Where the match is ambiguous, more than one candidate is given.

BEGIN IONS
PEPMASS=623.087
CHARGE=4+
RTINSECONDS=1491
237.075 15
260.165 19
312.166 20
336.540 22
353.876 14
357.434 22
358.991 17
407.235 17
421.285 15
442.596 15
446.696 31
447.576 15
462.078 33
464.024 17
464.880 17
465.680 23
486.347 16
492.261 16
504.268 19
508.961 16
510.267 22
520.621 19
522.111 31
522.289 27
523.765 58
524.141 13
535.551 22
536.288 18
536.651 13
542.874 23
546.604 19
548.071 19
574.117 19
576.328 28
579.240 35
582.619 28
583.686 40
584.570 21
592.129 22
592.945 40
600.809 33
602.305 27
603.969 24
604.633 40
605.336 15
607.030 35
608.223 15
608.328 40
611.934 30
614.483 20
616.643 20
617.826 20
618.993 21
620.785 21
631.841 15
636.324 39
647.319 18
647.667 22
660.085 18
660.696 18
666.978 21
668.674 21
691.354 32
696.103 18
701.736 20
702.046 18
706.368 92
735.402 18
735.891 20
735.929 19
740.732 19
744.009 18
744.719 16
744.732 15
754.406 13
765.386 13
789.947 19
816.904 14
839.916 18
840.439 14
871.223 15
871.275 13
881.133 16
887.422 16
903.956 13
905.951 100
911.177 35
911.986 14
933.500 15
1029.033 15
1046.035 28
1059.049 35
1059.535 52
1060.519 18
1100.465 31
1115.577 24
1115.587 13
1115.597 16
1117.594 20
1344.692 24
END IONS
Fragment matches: b19+++ = 706.37 | b9++ = 523.77 | b17+++ = 636.32 | b19++ = 1059.05 | b11++ = 600.81 | b16+++ = 603.97 | b5+ = 510.27 | b18+++ = 668.67 | y2+ = 260.17 | b6+ = 647.32 | y17+++ = 660.70 | b15-NH3++ = 839.92 | b5-H2O+ = 492.26 | b20++ = 1115.59
Shortlist: {"TGHTIHVHYPGNRQPNPPLILQ": "90%"}
Modifications: none; Chemical formula: C112H173N35O30; Share of listed intensity explained: 18%; Backbone bonds with an ion: 9 of 21; Source protein: E3 ubiquitin-protein ligase HUWE1 (Huwe1, Q7TMY8); Stretches of unproven order: T1-I5, V7-Y9, P10-G11, N12-N16, L21-Q22

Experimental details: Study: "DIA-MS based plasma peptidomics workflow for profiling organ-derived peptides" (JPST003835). The specimen is from Mus musculus. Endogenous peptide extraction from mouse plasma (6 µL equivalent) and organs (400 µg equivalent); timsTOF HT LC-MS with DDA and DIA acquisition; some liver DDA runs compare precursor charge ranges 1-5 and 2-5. Sample details: material: liver; extract: endogenous peptide extract. The workflow contained no protease digestion step. The mass spectrometer used for acquisition was timsTOF HT.